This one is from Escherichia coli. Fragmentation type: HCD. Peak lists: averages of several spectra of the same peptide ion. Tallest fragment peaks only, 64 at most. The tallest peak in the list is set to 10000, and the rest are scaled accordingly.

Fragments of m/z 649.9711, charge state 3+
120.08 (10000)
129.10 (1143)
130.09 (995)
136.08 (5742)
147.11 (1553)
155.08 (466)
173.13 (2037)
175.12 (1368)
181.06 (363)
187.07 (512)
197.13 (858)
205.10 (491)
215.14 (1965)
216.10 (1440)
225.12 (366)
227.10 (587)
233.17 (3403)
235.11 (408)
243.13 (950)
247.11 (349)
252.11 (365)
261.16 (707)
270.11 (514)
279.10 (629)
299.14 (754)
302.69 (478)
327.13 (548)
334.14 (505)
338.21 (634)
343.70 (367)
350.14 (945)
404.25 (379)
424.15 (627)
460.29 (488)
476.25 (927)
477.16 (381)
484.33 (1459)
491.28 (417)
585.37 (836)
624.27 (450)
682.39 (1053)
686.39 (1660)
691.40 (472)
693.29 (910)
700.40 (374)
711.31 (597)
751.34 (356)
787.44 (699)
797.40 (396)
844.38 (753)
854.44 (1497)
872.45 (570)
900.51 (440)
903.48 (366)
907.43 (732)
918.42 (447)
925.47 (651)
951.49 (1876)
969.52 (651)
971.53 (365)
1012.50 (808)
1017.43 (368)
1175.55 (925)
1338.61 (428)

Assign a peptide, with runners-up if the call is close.
- LFGEYYYSPDSLSSGIK with a sodium ion in place of a proton (+21.982 Da); the site is not settled	near certain, 99%

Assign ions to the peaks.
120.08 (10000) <immonium F>
129.10 (1143) <y1-H2O>
130.09 (995) <y1-NH3>
136.08 (5742) <immonium Y>
147.11 (1553) <y1>
155.08 (466) <none>
173.13 (2037) <none>
175.12 (1368) <none>
181.06 (363) <none>
187.07 (512) <int(GE)>
197.13 (858) <none>
205.10 (491) <int(FG)>
215.14 (1965) <none>
216.10 (1440) <none>
225.12 (366) <none>
227.10 (587) <none>
233.17 (3403) <a2>
235.11 (408) <none>
243.13 (950) <none>
247.11 (349) <none>
252.11 (365) <none>
261.16 (707) <b2>
270.11 (514) <none>
279.10 (629) <none>
299.14 (754) <int(YY-CO)>
302.69 (478) <none>
327.13 (548) <int(YY)>
334.14 (505) <int(FGE)>
338.21 (634) <none>
343.70 (367) <none>
350.14 (945) <int(GEY)>
404.25 (379) <y4>
424.15 (627) <none>
460.29 (488) <none>
476.25 (927) <none>
477.16 (381) <none>
484.33 (1459) <none>
491.28 (417) <y5>
585.37 (836) <none>
624.27 (450) <none>
682.39 (1053) <none>
686.39 (1660) <none>
691.40 (472) <y7>
693.29 (910) <none>
700.40 (374) <none>
711.31 (597) <none>
751.34 (356) <y13++>
787.44 (699) <none>
797.40 (396) <none>
844.38 (753) <y15++>
854.44 (1497) <none>
872.45 (570) <none>
900.51 (440) <none>
903.48 (366) <none>
907.43 (732) <none>
918.42 (447) <none>
925.47 (651) <y9>
951.49 (1876) <none>
969.52 (651) <none>
971.53 (365) <none>
1012.50 (808) <y10>
1017.43 (368) <none>
1175.55 (925) <y11>
1338.61 (428) <y12>

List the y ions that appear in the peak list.
y1, y4, y5, y7, y9, y10, y11, y12, y13 and y15.